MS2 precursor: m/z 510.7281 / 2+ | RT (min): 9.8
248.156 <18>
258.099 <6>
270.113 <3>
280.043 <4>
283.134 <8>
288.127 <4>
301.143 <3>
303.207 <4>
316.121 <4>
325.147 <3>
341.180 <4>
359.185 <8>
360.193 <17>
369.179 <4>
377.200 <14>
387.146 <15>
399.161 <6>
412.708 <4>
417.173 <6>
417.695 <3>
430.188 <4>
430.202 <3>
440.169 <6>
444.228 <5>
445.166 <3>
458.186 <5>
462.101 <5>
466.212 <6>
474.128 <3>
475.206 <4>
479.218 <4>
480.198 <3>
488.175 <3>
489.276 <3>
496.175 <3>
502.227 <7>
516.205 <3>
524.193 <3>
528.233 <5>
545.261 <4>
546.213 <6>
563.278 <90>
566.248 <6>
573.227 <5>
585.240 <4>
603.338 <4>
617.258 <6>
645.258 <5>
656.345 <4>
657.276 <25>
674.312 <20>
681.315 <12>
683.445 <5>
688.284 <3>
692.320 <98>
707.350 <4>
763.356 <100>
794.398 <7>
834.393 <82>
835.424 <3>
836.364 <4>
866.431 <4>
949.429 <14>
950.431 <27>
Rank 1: ADAAEWETK 99%
Modified residues: none | Molecular formula: C44H65N11O17 | Error: -14.0 ppm | Intensity explained: 63% | Backbone bonds with an ion: 6 of 8 | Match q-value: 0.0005
Identified fragments: 763.356: y6; 692.320: y5; 563.278: y4; 834.393: y7; 674.312: y5-H2O; 248.156: y2; 387.146: internal-DAAE; 377.200: y3; 466.212: y8-H2O++; 546.213: internal-EWET; 399.161: internal-WET-H2O; 417.173: internal-WET; 458.186: b5; 430.188: a5; 445.166: internal-EWE; 516.205: internal-AEWE

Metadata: Proteins were digested with trypsin.